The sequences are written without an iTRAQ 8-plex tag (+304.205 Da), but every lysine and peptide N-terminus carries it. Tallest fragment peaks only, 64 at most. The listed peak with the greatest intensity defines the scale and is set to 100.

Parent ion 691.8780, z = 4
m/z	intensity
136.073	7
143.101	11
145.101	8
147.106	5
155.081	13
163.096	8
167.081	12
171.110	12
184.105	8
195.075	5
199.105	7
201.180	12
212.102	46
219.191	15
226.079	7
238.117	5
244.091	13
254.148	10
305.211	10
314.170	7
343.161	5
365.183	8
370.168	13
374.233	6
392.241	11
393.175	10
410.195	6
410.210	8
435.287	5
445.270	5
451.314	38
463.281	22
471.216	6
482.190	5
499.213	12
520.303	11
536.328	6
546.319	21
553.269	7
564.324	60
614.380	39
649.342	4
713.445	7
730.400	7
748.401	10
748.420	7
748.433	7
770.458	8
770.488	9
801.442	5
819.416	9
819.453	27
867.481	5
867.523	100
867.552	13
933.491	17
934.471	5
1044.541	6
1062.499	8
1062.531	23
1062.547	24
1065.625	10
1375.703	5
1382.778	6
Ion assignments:
  867.523 y5
  564.324 b3
  212.102 int PN
  614.380 y2
  451.314 y1
  819.453 b6
  1062.531 b8
  463.281 b2
  546.319 b3-H2O
  933.491 b7
  244.091 int NE
  155.081 int PG
  370.168 int PSAN
  499.213 int PSANE
  392.241 b1
  305.211 whole tag
  1065.625 y7
  254.148 int PGV
  770.458 y4
  730.400 b5-H2O
  713.445 y3
  136.073 immonium Y
  226.079 int NE-H2O
  748.420 b5
  199.105 int TP
  314.170 int VVD
  536.328 a3
  1044.541 b8-H2O
  1375.703 b11
  445.270 b2-H2O
  801.442 b6-H2O
  343.161 int NEV
  435.287 a2
Call: SATPSANEVVDIPNPTPGVYK (confident)
Molecular formula: C109[13C]14H198N30[15N]2O39
Matched intensity: 69%
Cleavages seen: 14 of 20
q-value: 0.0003
Protein: Peptidase S8/S53 domain-containing protein (TEU_06030, A0A097QTW9)
Organism: Thermococcus eurythermalis

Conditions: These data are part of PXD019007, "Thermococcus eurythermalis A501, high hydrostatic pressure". Species of origin: Thermococcus eurythermalis. Quantitative proteomics of the hyperthermophilic, piezophilic archaeon Thermococcus eurythermalis A501 under extreme stresses, here high hydrostatic pressure. Cells grown at 40 MPa (at 85°C and 95°C) were compared with the optimal condition (85°C, pH 7, 2.3% NaCl, 10 MPa), using quadruplicate cultures and 8-plex iTRAQ labelling. Sample details: strain: A501; material: cells; medium: Thermococcales rich medium; genome: CP008887-CP008888. enzyme=trypsin. Spectrometer: TripleTOF 5600.